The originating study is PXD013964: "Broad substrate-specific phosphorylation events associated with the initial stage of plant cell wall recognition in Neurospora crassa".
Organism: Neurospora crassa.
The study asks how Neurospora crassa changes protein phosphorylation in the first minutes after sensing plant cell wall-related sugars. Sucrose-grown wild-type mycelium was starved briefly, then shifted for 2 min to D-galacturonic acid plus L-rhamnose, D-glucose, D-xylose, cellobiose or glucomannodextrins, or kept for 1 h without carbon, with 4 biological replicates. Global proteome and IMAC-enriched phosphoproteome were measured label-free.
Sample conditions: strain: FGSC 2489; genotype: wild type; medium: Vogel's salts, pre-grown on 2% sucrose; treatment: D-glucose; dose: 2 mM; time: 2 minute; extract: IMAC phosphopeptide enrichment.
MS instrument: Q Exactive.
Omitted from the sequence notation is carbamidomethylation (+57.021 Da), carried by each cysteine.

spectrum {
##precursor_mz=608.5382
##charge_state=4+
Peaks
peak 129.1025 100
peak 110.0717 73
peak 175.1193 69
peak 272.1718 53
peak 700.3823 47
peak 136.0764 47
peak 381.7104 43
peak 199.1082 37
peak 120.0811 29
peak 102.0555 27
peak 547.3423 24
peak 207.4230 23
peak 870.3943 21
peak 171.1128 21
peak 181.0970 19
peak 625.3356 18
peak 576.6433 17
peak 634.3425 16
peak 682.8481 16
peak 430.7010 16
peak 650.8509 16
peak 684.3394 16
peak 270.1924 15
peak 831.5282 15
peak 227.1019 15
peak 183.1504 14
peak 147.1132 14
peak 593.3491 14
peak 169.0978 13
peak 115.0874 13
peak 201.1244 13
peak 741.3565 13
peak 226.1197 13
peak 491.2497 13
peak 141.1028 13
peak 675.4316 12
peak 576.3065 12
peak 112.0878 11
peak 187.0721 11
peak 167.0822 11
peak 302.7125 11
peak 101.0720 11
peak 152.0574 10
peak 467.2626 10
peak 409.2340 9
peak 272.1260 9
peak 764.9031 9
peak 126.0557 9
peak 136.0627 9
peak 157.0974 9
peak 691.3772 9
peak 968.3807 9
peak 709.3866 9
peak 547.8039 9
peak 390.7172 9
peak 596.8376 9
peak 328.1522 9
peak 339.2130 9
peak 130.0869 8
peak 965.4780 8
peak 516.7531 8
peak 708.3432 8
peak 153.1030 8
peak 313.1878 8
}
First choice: RIS[+79.9663]ETDGEVDGVM[+15.9949]DGVKPFKR, likely / RISET[+79.9663]DGEVDGVM[+15.9949]DGVKPFKR, unlikely
Peak assignments, assuming the first: {"y1": 175.1193, "imm(F)": 120.0811, "imm(E)": 102.0555, "y4": 547.3423, "b8-H3PO4": 870.3943, "y11^2": 625.3356, "y12^2": 682.8481, "y12-CH4SO^2": 650.8509, "b6-H3PO4": 684.3394, "b2": 270.1924, "y7": 831.5282, "y11-CH4SO^2": 593.3491, "b7-H3PO4": 741.3565, "y5": 675.4316, "imm(R-NH3)": 112.0878, "internal-VDG": 272.1260, "b8": 968.3807, "y10^2": 596.8376, "b3-H3PO4": 339.2130}